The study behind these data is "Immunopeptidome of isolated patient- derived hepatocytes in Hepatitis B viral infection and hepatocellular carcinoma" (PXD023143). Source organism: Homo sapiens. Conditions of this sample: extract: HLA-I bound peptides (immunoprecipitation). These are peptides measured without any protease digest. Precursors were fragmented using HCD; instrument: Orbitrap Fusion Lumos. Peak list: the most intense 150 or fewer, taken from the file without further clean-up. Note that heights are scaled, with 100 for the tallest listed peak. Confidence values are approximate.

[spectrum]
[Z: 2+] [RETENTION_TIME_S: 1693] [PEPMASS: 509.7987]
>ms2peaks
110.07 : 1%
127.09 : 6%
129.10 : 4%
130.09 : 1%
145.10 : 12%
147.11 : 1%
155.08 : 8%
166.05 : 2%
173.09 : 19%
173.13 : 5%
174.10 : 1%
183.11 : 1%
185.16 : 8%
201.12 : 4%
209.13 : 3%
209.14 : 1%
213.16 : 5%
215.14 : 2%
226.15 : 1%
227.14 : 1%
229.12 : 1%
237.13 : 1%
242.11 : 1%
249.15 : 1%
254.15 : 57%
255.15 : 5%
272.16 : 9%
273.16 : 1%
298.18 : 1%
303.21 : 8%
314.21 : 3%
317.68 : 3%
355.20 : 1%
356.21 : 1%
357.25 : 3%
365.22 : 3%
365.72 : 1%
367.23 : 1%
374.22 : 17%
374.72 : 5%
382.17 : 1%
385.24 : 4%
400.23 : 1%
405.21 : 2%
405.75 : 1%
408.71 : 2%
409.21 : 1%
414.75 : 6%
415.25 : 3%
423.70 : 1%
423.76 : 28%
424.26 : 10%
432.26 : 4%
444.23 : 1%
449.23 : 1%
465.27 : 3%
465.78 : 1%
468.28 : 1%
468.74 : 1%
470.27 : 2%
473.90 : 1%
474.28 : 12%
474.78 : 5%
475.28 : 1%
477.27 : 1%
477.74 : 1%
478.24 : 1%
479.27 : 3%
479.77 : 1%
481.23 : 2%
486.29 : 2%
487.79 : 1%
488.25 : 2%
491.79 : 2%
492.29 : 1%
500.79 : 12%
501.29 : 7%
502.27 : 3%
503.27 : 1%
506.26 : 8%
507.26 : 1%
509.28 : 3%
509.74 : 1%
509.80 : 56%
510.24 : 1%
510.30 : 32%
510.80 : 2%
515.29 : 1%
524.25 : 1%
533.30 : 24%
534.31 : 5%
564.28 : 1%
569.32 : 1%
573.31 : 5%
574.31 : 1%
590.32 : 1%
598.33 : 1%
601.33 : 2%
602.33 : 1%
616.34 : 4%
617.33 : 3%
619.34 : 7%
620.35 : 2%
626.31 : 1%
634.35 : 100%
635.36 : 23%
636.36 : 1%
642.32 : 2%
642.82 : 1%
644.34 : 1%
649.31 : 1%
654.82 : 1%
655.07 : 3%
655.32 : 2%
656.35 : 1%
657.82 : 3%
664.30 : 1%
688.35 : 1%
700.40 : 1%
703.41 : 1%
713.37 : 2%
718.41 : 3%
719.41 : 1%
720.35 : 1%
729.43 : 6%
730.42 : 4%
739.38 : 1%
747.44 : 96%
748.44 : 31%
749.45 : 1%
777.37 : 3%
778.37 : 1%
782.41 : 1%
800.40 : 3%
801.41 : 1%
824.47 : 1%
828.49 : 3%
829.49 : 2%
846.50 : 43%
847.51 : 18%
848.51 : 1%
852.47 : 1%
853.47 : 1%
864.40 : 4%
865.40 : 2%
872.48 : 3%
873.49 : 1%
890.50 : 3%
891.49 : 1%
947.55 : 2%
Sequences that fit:
1. ATVLTTERK: 99%
Mods: none
Calculated mass: 1017.5819 Da
Precursor error: +1.0 ppm
Matched intensity: 84%
Cleavages seen: 8 of 8
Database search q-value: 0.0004
Protein: Pre-mRNA-processing factor 19 (PRPF19, Q9UMS4)
Protein positions: 180-188
Measured neutral mass: 1017.583 Da
Residues the ladder does not order: none
Identified fragments:
- y1-18, 129.10
- y1-17, 130.09
- a2, 145.10
- y1, 147.11
- b2-18, 155.08
- b2, 173.09
- internal-TV-28, 173.13
- b2 iso1, 174.10
- internal-TV-18, 183.11
- internal-VL-28, 185.16
- internal-TV, 201.12
- internal-VL, 213.16
- internal-LT, 215.14
- b3-18, 254.15
- b3-18 iso1, 255.15
- b3, 272.16
- b3 iso1, 273.16
- y2, 303.21
- internal-TVL, 314.21
- y5^2+, 317.68
- a4, 357.25
- y6-18^2+, 365.22
- y6-18^2+ iso1, 365.72
- b4-18, 367.23
- y6^2+, 374.22
- y6^2+ iso1, 374.72
- b4, 385.24
- y7-18^2+, 414.75
- internal-TVLT, 415.25
- y7^2+, 423.76
- y7^2+ iso1, 424.26
- y3, 432.26
- y8-18^2+, 465.27
- y8-18^2+ iso1, 465.78
- b5-18, 468.28
- y8^2+, 474.28
- y8^2+ iso1, 474.78
- y8^2+ iso2, 475.28
- b5, 486.29
- internal-TTER, 488.25
- parent-18^2+, 500.79
- parent-18^2+ iso1, 501.29
- parent^2+, 509.80
- parent^2+ iso1, 510.30
- parent^2+ iso2, 510.80
- y4-18, 515.29
- y4, 533.30
- y4 iso1, 534.31
- y5-18, 616.34
- y5-17, 617.33
- y5, 634.35
- y5 iso1, 635.36
- y5 iso2, 636.36
- y6-18, 729.43
- y6-17, 730.42
- y6, 747.44
- y6 iso1, 748.44
- y6 iso2, 749.45
- y7-18, 828.49
- y7-18 iso1, 829.49
- y7, 846.50
- y7 iso1, 847.51
- y7 iso2, 848.51
- b8, 872.48
- b8 iso1, 873.49
- y8, 947.55